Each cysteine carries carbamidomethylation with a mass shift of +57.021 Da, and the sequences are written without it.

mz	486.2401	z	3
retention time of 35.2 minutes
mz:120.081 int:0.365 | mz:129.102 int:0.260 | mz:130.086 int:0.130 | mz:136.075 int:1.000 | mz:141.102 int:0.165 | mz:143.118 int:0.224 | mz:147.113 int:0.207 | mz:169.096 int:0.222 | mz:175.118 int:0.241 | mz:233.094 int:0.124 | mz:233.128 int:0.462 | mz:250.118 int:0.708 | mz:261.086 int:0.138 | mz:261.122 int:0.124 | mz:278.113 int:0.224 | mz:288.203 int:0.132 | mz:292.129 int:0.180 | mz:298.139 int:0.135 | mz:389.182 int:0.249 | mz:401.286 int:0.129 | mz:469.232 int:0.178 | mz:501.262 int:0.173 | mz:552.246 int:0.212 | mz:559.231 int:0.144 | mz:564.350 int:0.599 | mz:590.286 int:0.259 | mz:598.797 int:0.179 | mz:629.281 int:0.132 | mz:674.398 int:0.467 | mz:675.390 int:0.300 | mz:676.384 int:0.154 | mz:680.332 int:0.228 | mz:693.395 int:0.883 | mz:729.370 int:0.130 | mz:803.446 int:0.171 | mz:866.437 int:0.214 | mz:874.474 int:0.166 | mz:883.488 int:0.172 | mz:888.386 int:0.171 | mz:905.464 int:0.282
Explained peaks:
136.08 → imm(Y)
233.13 → a2
905.46 → y8
129.10 → y1-18
590.29 → y10-17(2+)
389.18 → b3
680.33 → y11(2+)
552.25 → b4
147.11 → y1
598.80 → y10(2+)
130.09 → y1-17
261.12 → b2
Peptide call: PYQYPALTPEQK, carrying a sodium ion in place of a proton (+21.982 Da) at an undetermined site [tentative]
Precursor neutral mass: 1455.698 Da

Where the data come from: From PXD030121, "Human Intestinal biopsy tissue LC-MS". The sample material stems from Homo sapiens. Recorded for this sample: material: colon biopsy tissue; clinical group: severe ulcerative colitis; treatment: none (no infliximab history). For digestion, trypsin was used. Data were collected with HCD fragmentation on Orbitrap Exploris 480.